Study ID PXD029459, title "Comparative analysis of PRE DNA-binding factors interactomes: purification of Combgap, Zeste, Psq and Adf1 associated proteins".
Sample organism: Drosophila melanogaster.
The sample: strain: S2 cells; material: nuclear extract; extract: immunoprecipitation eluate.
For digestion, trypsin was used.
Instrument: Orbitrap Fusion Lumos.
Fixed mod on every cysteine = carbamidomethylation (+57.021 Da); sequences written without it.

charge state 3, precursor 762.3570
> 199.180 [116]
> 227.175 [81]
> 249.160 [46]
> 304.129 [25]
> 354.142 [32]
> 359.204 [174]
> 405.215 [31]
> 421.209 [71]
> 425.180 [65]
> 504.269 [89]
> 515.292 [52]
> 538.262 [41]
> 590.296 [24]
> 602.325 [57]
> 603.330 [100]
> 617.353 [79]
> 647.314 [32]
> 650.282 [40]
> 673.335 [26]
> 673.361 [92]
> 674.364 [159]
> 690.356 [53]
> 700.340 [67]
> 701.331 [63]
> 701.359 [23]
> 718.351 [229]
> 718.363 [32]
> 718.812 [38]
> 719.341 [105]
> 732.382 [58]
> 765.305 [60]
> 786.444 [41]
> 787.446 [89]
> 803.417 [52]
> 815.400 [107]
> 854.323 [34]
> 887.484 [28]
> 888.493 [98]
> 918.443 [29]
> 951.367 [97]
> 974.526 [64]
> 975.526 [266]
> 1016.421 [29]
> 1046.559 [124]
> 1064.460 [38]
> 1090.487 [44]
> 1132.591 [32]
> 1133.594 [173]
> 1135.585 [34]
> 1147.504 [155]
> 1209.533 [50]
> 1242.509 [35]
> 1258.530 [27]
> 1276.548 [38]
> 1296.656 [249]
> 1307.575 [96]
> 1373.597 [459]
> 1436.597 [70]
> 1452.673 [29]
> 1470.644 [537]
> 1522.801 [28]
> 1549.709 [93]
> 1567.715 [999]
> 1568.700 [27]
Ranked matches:
- LYQGAGGAPPPEGGDDADLKDEL, probability 0.99
Elemental formula: C98H149N25O38
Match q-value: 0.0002
Taxon: Drosophila melanogaster
Precursor neutral mass: 2284.049 Da
Order not shown by the fragments: L1-Q3, G4-G6, G14-D15, K20-L23
Annotation:
  1567.715 y15+
  1470.644 y14+
  1373.597 y13+
  718.351 b8+
  1147.504 y11+
  815.400 b9+
  1549.709 y15-H2O+
  504.269 y4+
  617.353 y5+
  421.209 int PPPE
  700.340 b8-H2O+
  701.331 b8-NH3+
  732.382 y6+
  690.356 a8+
  803.417 y7+
  249.160 a2+
  1090.487 y10+
  1276.548 y12+
  647.314 b7+
  405.215 b3+
  1452.673 y14-H2O+
  918.443 y8+
  1258.530 y12-H2O+
  590.296 b6+